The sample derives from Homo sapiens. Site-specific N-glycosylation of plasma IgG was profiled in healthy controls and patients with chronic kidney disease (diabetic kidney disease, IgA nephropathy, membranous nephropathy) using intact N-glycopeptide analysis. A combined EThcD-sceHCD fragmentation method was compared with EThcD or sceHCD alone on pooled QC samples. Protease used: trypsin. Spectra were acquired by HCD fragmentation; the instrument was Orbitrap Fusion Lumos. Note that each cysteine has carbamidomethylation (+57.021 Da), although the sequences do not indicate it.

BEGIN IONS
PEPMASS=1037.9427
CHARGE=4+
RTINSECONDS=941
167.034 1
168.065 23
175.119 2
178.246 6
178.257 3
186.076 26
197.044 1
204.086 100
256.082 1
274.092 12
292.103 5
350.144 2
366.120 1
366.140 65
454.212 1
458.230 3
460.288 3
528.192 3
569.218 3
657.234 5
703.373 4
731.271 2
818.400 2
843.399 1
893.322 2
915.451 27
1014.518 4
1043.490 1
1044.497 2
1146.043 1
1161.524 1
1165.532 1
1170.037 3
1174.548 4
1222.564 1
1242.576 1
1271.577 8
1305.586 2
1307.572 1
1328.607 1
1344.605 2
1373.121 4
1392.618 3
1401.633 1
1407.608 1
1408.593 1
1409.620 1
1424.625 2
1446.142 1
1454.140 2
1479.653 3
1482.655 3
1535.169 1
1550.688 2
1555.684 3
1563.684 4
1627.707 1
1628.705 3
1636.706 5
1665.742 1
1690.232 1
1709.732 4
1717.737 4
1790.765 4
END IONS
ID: GLTFQQNASSMCVPDQDTAIR plus an N-glycan near 1810 Da; its composition is open (90%)
Precursor neutral mass: 4147.742 Da
Labelled peaks:
mz,ion
168.065,HexNAc-2H2O
175.119,y1
186.076,HexNAc-H2O
204.086,HexNAc
366.140,HexHexNAc
458.230,y8(2+)
460.288,y4
528.192,Hex2HexNAc
703.373,y6
818.400,y7
843.399,b8-NH3
915.451,y8
1014.518,y9
1165.532,b11
1170.037,Y0(2+)
1174.548,y10
1271.577,Y1(2+)
1305.586,y11
1344.605,Y1+Fuc(2+)
1373.121,Y2(2+)
1392.618,y12
1407.608,b13-NH3
1424.625,b13
1446.142,Y2+Fuc(2+)
1454.140,Y3(2+)
1479.653,y13
1535.169,Y4(2+)
1550.688,y14
1636.706,b15